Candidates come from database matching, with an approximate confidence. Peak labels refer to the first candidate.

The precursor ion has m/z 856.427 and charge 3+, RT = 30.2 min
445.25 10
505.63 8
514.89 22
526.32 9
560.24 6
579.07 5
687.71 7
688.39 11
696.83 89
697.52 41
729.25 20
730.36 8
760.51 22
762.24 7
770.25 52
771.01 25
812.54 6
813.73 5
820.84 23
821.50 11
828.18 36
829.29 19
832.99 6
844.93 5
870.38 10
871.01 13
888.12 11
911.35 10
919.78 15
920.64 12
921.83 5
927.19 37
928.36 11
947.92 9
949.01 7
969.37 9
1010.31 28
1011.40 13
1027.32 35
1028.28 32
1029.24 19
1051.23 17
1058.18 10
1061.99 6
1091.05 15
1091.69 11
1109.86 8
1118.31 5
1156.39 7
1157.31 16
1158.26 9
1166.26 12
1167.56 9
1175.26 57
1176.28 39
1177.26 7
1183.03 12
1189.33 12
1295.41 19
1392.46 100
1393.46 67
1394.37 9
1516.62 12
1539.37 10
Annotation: 445.25: y4 | 560.24: y5 | 888.12: y8 | 1051.23: y9 | 526.32: y9²⁺ | 1166.26: y10 | 1295.41: y11 | 1392.46: y12 | 696.83: y12²⁺ | 1539.37: y13 | 770.25: y13²⁺ | 820.84: y14²⁺ | 870.38: y15²⁺ | 919.78: y16²⁺ | 969.37: y17²⁺ | 1027.32: y18²⁺ | 1091.05: y19²⁺ | 729.25: b7 | 828.18: b8 | 927.19: b9 | 1175.26: b11 | 1516.62: b14 | 1061.99: b19²⁺ | 1118.31: b20²⁺ | 687.71: y12-H2O²⁺ | 1010.31: b10-H2O | 1157.31: b11-H2O | 579.07: b11-H2O²⁺ | 514.89: b5 or b10²⁺ | 730.36: b7 13C | 829.29: b8 13C | 928.36: b9 13C | 1011.40: b10-H2O 13C | 1158.26: b11-H2O 13C | 1176.28: b11 13C | 1393.46: y12 13C
Proposed sequence: AGEEKDVVVTFPEDYQAEDLKGK
ID confidence: 0.99
Close rivals: -
Modified residues: none
Chemical formula: C113H175N27O41
Calculated mass: 2566.2439 Da
Matched intensity: 72%
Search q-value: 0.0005
From protein: Trigger factor (tig, A0A2T5ILQ5)
Location: 208-230
Taxon: Trichococcus patagoniensis

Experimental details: This one is from Trichococcus patagoniensis. Experimental condition: strain: DSM 18806T; material: cells; treatment: growth at 30 °C; extract: French press lysate, in-gel tryptic digest; fraction: gel slice b. The digestion used trypsin. Instrument: LTQ Orbitrap (fragmentation by CID). Fragment masses are of low resolution, good to about 0.5 m/z.